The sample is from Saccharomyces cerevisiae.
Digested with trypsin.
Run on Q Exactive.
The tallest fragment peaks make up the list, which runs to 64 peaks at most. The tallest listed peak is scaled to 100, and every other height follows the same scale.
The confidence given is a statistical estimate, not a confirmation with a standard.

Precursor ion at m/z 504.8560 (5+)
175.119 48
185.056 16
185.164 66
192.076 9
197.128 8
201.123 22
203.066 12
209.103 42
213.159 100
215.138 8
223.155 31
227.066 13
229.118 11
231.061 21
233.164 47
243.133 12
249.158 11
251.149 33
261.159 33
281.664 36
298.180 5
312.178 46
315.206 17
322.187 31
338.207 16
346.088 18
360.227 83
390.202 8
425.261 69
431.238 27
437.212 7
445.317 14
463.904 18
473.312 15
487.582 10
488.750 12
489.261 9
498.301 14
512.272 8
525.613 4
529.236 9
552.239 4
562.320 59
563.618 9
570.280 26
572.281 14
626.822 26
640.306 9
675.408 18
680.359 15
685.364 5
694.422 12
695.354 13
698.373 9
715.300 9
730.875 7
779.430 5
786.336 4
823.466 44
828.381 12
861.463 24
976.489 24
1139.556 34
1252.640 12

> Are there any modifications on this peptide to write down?
No modifications to list.

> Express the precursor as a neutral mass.
Evaluating 5 × (m/z − 1.00728) gives 2519.244 Da.

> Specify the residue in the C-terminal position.
Arginine, R.

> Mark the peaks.
175.119 (y1); 312.178 (y2); 425.261 (y3); 562.320 (y4); 281.664 (y4 2+); 675.408 (y5); 338.207 (y5 2+); 861.463 (y7); 431.238 (y7 2+); 976.489 (y8); 488.750 (y8 2+); 1139.556 (y9); 570.280 (y9 2+); 1252.640 (y10); 626.822 (y10 2+); 695.354 (y11 2+); 463.904 (y11 3+); 730.875 (y12 2+); 487.582 (y12 3+); 563.618 (y14 3+); 640.306 (y16 3+); 213.159 (b2); 360.227 (b3); 473.312 (b4); 185.164 (a2); 445.317 (a4); 201.123 (internal DL-CO); 203.066 (internal DD-CO); 209.103 (internal AH); 215.138 (internal LE-CO); 223.155 (internal HI-CO); 229.118 (internal DL); 231.061 (internal DD); 233.164 (internal LF-CO); 243.133 (internal LE); 251.149 (internal HI); 261.159 (internal LF); 322.187 (internal LAH); 346.088 (internal DDD); 390.202 (internal FLE); 437.212 (internal DLAH); 529.236 (internal HIYD)

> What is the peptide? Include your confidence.
#1 VLFLEDDDLAHIYDGELHIHR (confident, 99%)

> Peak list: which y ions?
y1, y2, y3, y4, y5, y7, y8, y9, y10, y11, y12, y14 and y16.